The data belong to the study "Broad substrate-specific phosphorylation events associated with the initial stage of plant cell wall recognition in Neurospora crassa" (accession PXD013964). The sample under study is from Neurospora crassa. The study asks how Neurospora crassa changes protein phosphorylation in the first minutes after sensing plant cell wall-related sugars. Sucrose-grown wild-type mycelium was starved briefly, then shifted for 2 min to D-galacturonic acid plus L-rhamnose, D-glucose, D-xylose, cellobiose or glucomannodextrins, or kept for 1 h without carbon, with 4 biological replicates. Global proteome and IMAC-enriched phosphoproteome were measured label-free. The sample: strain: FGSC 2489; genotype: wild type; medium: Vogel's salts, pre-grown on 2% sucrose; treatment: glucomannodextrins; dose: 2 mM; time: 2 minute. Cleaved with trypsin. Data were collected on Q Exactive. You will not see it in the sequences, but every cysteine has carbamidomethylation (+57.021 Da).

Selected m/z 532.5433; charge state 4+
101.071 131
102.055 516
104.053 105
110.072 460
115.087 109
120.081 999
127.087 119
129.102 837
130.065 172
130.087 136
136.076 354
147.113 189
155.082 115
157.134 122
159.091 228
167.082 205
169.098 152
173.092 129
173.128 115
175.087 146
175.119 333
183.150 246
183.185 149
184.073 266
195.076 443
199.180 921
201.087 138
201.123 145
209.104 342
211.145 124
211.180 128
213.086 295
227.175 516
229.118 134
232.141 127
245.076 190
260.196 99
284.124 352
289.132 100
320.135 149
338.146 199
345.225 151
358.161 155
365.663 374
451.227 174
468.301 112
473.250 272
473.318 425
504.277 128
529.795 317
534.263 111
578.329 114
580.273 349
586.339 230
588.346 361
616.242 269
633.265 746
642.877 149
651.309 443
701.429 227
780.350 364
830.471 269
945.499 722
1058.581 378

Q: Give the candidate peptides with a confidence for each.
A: CKTENPLILIDEIDKIGR (0.99)

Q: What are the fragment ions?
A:
102.055,immonium E
175.119,y(1)
232.141,y(2)
289.132,b(2)
345.225,y(3)
358.161,IDE internal
365.663,b(6)++
473.250,y(8)++
473.318,y(4)
529.795,y(9)++
586.339,y(10)++
588.346,y(5)
616.242,b(5)-NH3
633.265,b(5)
642.877,y(11)++
701.429,y(6)
830.471,y(7)
945.499,y(8)
1058.581,y(9)

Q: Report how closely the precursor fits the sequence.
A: The m/z should be 532.5424 in theory, so the error is +1.7 ppm.

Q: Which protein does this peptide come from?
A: Lon protease homolog, mitochondrial (pim1, Q7S8C4), residues 651 to 668.

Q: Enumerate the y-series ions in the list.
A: y1, y2, y3, y4, y5, y6, y7, y8, y9, y10 and y11.